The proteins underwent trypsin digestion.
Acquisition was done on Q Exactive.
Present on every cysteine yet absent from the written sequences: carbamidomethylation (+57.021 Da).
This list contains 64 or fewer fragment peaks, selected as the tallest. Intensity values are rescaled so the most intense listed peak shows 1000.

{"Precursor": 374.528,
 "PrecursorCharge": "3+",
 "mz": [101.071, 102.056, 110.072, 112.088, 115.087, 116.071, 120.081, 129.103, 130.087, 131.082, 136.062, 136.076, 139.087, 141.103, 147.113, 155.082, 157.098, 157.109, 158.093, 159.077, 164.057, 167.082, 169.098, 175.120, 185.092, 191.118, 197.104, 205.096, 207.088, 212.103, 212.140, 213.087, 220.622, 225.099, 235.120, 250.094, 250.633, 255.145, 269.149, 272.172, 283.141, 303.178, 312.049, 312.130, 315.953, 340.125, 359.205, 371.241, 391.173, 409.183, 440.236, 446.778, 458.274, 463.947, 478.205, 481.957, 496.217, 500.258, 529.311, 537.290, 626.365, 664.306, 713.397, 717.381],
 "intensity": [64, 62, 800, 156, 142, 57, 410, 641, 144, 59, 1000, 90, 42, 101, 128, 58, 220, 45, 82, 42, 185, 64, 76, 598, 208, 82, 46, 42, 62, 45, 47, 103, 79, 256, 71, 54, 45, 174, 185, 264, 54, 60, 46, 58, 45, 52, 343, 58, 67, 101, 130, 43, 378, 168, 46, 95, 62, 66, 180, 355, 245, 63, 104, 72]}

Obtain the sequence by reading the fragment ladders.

Taking the precursor at m/z 374.528 with its charge of 3+, we get a neutral mass of 1120.562 Da.

y ions read from the C-terminal end; the starting point is water plus a proton (19.018):
y1 175.120: +156.102 = R
y2 272.172: +97.052 = P
y3 359.205: +87.033 = S
y4 458.274: +99.069 = V
y5 529.311: +71.037 = A
y6 626.365: +97.054 = P
y7 713.397: +87.032 = S
From the final y ion to the full peptide (MH+): 408.17 = unidentified residues

b series, reading in from the N-terminus, initial value a proton (1.007):
b2 185.092: +184.085 = a gap that fits P + S (order open)
b4 409.183: +224.091 = a gap that fits H + S (order open)
b5 496.217: +87.034 = S
b7 664.306: +168.089 = a gap that fits A + P (order open)

These steps get as far as <184.085><224.091>SPAVSPR, leaving the gaps open.

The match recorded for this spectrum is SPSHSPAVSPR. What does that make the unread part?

184.085: SP, 184.085 by calculation
224.091: SH, 224.091 by calculation
The peptide's calculated mass is 1120.563 Da.

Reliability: 0.99
Fragment annotation:
m/z 175.120: y1+
m/z 272.172: y2+
m/z 359.205: y3+
m/z 458.274: y4+
m/z 529.311: y5+
m/z 626.365: y6+
m/z 713.397: y7+
m/z 185.092: b2+
m/z 409.183: b4+
m/z 205.096: b4++
m/z 496.217: b5+
m/z 664.306: b7+
m/z 157.109: y1-H2O+
m/z 158.093: y1-NH3+
m/z 255.145: y2-NH3+
m/z 167.082: b2-H2O+
m/z 391.173: b4-H2O+
m/z 478.205: b5-H2O+
m/z 157.098: a2+
m/z 141.103: int PA-CO
m/z 169.098: int PA
m/z 197.104: int SH-CO
m/z 207.088: int SH-H2O
m/z 225.099: int SH
m/z 312.130: int SHS
m/z 110.072: immonium H
m/z 112.088: immonium R-NH3